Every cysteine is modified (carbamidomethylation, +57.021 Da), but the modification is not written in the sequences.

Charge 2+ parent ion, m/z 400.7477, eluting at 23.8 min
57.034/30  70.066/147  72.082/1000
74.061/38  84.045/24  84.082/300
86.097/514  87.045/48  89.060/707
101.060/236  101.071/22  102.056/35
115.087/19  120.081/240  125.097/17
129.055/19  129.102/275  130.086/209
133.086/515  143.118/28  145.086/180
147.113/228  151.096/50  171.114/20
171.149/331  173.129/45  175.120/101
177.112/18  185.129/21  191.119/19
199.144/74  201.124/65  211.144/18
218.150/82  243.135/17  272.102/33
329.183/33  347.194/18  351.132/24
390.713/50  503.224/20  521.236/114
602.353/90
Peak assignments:
m/z 72.082: V immonium
m/z 84.045: E-H2O immonium
m/z 84.082: K-NH3 immonium
m/z 86.097: L/I immonium
m/z 102.056: E immonium
m/z 129.102: y1-H2O
m/z 130.086: y1-NH3
m/z 143.118: VA-CO internal
m/z 147.113: y1
m/z 171.114: VA internal
m/z 171.149: a2
m/z 185.129: AL internal
m/z 199.144: b2
m/z 201.124: y2-NH3
m/z 218.150: y2
m/z 243.135: LE internal
m/z 329.183: y3-H2O
m/z 347.194: y3
m/z 602.353: y6
Suggested sequence: VVAALEAK (probable, 95%)
Molecular formula: C36H65N9O11; Monoisotopic mass: 799.4804 Da; Error: +0.6 ppm; Explained intensity: 55%; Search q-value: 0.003; Protein match: Uncharacterized protein (LMXM_33_2560, E9B547); Organism: Leishmania mexicana; Order not shown by the fragments: A3-L5

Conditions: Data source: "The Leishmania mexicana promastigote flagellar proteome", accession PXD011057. Taxon: Leishmania mexicana MHOM/GT/2001/U1103. Experimental condition: run type: fraction series; time: promastigote stage; material: deflagellated cell bodies; extract: detergent-soluble (1% octylglucoside supernatant); fraction: gel slice 3. Proteolysis: trypsin. These spectra were measured on Q Exactive.